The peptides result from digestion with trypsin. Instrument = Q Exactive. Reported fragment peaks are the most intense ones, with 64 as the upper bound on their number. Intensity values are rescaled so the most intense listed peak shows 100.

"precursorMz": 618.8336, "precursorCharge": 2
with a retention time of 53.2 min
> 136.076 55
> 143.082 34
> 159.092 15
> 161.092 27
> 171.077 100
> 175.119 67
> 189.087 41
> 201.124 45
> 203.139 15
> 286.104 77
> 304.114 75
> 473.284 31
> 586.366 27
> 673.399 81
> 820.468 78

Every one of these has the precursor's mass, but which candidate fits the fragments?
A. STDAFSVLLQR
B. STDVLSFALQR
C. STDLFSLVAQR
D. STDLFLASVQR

Select C (STDLFSLVAQR).

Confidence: confident
Peak identities: 171.08 is b2-H2O+; 673.40 is y6+; 820.47 is y7+; 286.10 is b3-H2O+; 304.11 is b3+; 175.12 is y1+; 201.12 is int(SL); 189.09 is b2+; 473.28 is y4+; 586.37 is y5+; 161.09 is a2+